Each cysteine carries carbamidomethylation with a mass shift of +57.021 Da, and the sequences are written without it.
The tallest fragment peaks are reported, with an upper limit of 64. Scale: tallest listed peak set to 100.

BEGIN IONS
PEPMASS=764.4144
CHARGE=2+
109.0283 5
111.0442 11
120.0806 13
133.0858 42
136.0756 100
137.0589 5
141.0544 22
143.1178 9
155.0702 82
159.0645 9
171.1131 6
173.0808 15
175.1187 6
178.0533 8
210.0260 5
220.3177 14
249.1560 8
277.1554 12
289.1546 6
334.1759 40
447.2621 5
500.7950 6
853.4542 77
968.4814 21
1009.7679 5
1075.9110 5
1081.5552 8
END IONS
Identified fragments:
120.0806  imm F
136.0756  imm Y
143.1178  a2
171.1131  b2
175.1187  y1
277.1554  internal-LY
334.1759  b3
447.2621  b4
853.4542  y7
968.4814  y8
1081.5552  y9
ID: GLYLLDPFYIASR
Estimated confidence: confident, 99%
Could also be: n/a
Modifications: none | Elemental formula: C74H110N16O19 | Calculated monoisotopic mass: 1526.8133 Da | Matched intensity: 54% | Cleavages seen: 6 of 12 | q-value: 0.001

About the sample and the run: Enzymatic digestion was performed using trypsin. The peptides were measured on Orbitrap Fusion. The software merged each recognised isotope cluster into one peak at charge 1.